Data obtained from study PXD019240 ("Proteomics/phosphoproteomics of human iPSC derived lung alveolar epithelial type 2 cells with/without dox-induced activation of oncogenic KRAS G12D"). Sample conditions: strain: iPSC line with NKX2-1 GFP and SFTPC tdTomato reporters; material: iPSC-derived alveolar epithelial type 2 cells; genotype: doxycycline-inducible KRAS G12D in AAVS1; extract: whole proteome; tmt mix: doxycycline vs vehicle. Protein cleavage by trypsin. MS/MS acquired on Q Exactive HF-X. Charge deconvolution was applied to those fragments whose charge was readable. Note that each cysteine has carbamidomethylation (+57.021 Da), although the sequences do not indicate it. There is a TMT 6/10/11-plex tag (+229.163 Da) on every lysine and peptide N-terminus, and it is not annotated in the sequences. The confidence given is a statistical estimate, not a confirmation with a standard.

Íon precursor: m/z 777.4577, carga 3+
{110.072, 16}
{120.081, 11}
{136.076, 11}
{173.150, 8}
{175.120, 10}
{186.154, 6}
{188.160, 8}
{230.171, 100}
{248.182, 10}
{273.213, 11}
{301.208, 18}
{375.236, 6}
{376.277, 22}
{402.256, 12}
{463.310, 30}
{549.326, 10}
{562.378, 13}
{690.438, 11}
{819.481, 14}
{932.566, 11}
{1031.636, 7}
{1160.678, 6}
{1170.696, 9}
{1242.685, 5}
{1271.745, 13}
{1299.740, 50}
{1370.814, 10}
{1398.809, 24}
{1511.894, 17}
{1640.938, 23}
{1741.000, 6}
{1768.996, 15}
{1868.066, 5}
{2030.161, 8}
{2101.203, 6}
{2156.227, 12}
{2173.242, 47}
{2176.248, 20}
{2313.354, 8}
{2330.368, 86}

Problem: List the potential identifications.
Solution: {"ATFTYKEVLEQVSK": "99%"}

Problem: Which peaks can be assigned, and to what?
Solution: {"y1": 376.28, "y2": 463.31, "y3": 562.38, "y4": 690.44, "y5": 819.48, "y6": 932.57, "y7": 1031.64, "y8": 1160.68, "y13": 2030.16, "b1": 301.21, "b2": 402.26, "b3": 549.33, "b6": 1170.70, "b7": 1299.74, "b8": 1398.81, "b9": 1511.89, "b10": 1640.94, "b11": 1769.00, "b12": 1868.07, "a1": 273.21, "a7": 1271.75, "a8": 1370.81, "a11": 1741.00, "precursor": 2330.37, "Imm-F": 120.08, "Imm-Y": 136.08, "whole tag": 230.17}

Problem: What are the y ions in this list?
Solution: y1, y2, y3, y4, y5, y6, y7, y8 and y13.

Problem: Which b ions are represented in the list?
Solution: b1, b2, b3, b6, b7, b8, b9, b10, b11 and b12.

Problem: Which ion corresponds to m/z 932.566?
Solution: mz=932.566; ion=y6; description=the last 6 residues (LEQVSK), charge 1+